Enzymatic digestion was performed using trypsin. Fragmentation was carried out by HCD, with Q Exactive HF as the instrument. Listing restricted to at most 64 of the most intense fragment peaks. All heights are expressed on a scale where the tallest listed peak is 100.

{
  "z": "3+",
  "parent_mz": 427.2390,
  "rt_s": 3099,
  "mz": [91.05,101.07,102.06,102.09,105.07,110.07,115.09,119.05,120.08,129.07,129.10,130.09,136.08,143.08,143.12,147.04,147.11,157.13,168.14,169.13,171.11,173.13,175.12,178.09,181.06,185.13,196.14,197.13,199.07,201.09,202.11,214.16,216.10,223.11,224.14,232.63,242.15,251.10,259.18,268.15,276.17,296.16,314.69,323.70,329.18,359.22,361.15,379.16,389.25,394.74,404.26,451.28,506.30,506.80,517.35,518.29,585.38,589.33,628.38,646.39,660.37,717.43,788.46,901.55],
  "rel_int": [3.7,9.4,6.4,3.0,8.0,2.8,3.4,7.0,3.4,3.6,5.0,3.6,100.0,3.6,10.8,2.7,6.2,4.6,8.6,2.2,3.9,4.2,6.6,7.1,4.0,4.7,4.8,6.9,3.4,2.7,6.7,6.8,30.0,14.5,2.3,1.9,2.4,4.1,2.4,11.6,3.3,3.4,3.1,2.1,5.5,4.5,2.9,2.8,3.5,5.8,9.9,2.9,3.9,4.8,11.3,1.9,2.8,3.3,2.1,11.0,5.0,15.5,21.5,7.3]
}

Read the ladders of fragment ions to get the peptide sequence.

The precursor sits at m/z 427.2390 with charge 3+, so the neutral mass is 1278.695 Da.

For the y series, read from the C-terminus and start from water plus a proton (19.018):
y1 147.11: +128.09 = K
y3 404.26: +257.15 = tentatively E + K, or R + T, order unknown
y4 517.35: +113.09 = L/I
y5 646.39: +129.04 = E
y6 717.43: +71.04 = A
y7 788.46: +71.03 = A
y8 901.55: +113.09 = L/I
MH+ exceeds the last y ion by 378.15, corresponding to an unresolved gap

b ladder, starting at 1.007 for a proton, read from the N-terminus:
b2 251.10: +250.09 = tentatively S + Y, order unknown
b3 379.16: +128.06 = Q

From these steps alone: [250.09]QLAAEL[257.15]K. L stands for leucine or isoleucine, which have the same mass.

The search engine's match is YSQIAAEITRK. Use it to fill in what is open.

250.09 Da is YS, whose residues add up to 250.095.
257.15 Da is TR, whose residues add up to 257.149.
Its calculated mass is 1278.693 Da, and the precursor gives 1278.695.

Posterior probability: 99%
Peak assignments: 136.08 (immonium Y), 216.10 (internal-SQ), 788.46 (y7), 717.43 (y6), 223.11 (a2), 517.35 (y4), 646.39 (y5), 404.26 (y3), 101.07 (immonium Q), 901.55 (y8), 214.16 (internal-QI-CO), 102.06 (immonium E), 147.11 (y1), 394.74 (y7 2+), 329.18 (internal-SQI), 129.10 (y1-H2O), 506.80 (y9-NH3 2+), 185.13 (internal-IA), 157.13 (internal-IA-CO), 359.22 (y6 2+), 251.10 (b2), 506.30 (y9-H2O 2+), 143.08 (internal-AA), 130.09 (y1-NH3), 115.09 (internal-AA-CO), 314.69 (y5-H2O 2+), 361.15 (b3-H2O), 451.28 (y8 2+), 379.16 (b3), 201.09 (internal-AE), 242.15 (internal-QI), 259.18 (y4 2+), 628.38 (y5-H2O), 323.70 (y5 2+)